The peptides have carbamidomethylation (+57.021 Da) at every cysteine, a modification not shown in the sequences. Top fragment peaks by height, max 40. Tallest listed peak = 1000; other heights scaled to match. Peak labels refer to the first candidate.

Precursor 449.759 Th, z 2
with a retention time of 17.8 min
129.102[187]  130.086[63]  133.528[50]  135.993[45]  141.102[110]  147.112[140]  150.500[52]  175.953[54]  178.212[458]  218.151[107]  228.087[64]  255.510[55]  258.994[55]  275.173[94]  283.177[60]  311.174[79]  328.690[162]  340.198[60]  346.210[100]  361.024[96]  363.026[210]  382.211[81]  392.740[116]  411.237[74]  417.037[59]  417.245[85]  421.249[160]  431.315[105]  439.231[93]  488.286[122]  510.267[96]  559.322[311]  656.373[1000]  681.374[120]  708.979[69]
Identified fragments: {"147.11": "y1", "218.15": "y2", "275.17": "y3", "346.21": "y4", "417.25": "y5", "488.29": "y6", "559.32": "y7", "656.37": "y8", "328.69": "y8++", "340.20": "b2", "411.24": "b3", "681.37": "b7", "129.10": "y1-H2O", "130.09": "y1-NH3", "311.17": "internal PAAA", "382.21": "internal PAAAA", "439.23": "internal PAAAAG"}
Putative peptide: K(gg)PAAAAGAK [0.99]
Modified residues: a diglycine remnant of ubiquitin on K1 | Molecular formula: C38H67N13O12 | Calculated mass: 897.5032 Da | Protein match: Histone H1.4 (H1-4, P10412) | Residues: 160-168 | Observed mass: 897.503 Da | Order taken from the database: none

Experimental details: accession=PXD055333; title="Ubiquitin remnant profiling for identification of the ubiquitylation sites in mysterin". The analysed material came from Homo sapiens. Sample details: strain: HEK293T; material: cells; genotype: mysterin RZ finger mutant (H4509A) overexpression; extract: K-ε-GG ubiquitin remnant peptide enrichment. The proteins underwent trypsin digestion. These are HCD spectra acquired on Orbitrap Fusion Lumos.